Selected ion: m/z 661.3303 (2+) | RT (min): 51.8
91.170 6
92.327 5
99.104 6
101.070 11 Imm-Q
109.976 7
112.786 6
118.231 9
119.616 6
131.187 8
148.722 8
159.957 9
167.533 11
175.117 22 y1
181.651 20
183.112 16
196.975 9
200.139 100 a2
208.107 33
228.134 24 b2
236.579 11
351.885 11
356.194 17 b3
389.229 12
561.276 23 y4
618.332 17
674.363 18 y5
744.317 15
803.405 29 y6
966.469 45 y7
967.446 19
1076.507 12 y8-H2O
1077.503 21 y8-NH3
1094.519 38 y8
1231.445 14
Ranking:
#1 NIQYELAWER	0.99
Modified residues: none
Elemental formula: C60H88N16O18
Calculated mass: 1320.6463 Da
Error: -0.2 ppm
Backbone bonds with an ion: 6 of 9
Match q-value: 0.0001
Observed mass: 1320.646 Da
Residues the ladder does not order: N1-I2, A7-E9

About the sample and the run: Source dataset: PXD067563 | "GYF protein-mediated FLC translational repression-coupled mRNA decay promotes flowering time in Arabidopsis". Sample source (organism): Arabidopsis thaliana. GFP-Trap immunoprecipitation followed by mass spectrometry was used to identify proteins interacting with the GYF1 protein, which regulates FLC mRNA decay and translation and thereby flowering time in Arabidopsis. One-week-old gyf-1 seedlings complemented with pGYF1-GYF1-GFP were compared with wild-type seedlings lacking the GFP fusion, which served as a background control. Conditions of this sample: material: seedlings; time: 1 week old; genotype: wild type; treatment: GFP-Trap pull-down; extract: GFP-Trap immunoprecipitate, on-bead digest. Protease for the digest: trypsin. Fragmentation by HCD; spectra measured on Orbitrap Eclipse.